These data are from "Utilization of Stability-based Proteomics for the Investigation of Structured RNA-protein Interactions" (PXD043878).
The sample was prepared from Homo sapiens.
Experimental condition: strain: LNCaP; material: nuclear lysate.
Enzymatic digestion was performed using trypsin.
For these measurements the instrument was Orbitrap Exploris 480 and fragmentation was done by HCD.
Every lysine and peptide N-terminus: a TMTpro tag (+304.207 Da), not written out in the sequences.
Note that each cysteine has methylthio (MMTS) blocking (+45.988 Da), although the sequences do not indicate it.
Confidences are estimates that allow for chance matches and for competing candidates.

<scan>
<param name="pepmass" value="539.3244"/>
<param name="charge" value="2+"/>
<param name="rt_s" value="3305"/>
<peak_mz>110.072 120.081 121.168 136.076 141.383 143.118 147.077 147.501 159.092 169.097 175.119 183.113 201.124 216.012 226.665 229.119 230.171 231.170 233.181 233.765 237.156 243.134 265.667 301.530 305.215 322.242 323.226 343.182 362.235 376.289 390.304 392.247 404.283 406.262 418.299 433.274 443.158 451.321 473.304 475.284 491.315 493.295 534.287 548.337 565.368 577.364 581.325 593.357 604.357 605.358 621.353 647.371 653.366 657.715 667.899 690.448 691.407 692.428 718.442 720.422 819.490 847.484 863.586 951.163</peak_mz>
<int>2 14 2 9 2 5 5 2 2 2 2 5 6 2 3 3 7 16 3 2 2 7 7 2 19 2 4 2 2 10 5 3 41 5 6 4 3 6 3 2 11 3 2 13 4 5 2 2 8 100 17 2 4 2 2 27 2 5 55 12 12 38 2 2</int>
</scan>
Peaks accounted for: 201.124: EV-CO internal, 229.119: EV internal, 231.170: y2, 243.134: LE internal, 305.215: tag ion, 376.289: a1, 404.283: b1, 491.315: b2, 548.337: b3, 577.364: a4, 605.358: b4, 690.448: a5, 718.442: b5, 819.490: a6, 847.484: b6
Peptide call: VSGGLEVL, probability 0.95
Modifications: only the fixed ones; Elemental formula: C42[13C]7H85N9[15N]2O15; Precursor error: -5.5 ppm; Share of listed intensity explained: 65%; Backbone bonds with an ion: 6 of 7; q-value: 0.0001; Precursor neutral mass: 1076.634 Da